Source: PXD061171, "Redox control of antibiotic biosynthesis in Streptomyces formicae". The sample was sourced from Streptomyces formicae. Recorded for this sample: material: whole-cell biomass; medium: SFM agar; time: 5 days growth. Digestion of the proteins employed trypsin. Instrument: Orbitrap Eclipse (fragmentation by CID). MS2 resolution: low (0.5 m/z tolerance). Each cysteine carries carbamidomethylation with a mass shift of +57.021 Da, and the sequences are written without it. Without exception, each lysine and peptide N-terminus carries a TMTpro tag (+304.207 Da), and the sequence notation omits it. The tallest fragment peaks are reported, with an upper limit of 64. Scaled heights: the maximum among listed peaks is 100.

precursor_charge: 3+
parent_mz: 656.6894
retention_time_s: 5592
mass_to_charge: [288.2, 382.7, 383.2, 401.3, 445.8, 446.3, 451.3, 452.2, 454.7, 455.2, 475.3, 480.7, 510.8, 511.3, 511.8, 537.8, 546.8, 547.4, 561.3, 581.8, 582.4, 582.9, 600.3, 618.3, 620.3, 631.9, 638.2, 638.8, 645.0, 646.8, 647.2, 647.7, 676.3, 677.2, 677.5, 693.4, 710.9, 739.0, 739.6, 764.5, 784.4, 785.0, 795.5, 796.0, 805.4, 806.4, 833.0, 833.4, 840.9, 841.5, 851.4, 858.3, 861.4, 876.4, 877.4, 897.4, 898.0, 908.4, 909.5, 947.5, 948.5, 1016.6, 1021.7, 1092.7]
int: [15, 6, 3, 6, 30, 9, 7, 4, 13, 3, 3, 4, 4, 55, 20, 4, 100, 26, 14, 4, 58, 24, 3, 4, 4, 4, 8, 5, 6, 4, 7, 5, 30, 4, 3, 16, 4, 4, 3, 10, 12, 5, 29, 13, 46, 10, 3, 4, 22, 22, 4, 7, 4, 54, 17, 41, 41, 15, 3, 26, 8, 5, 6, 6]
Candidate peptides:
  GLAFASGLAAEDCLLR | 0.99
Modified residues: only the fixed ones
Elemental formula: C80[13C]7H143N21[15N]2O26S
Calculated mass: 1967.0471 Da
Precursor error: -0.4 ppm
Share of listed intensity explained: 64%
Observed mass: 1967.046 Da
Assigned peaks: 288.2 y2, 401.3 y3, 454.7 b7++, 475.3 b2, 511.3 b8++, 537.8 b9-H2O++, 546.8 b9++, 561.3 y4, 582.4 b10++, 676.3 y5, 677.2 y5 13C, 693.4 b4, 764.5 b5, 784.4 b13++, 805.4 y6, 806.4 y6 13C, 840.9 b14++, 851.4 b6, 876.4 y7, 877.4 y7 13C, 897.4 b15++, 908.4 b7, 909.5 b7 13C, 947.5 y8, 948.5 y8 13C, 1021.7 b8, 1092.7 b9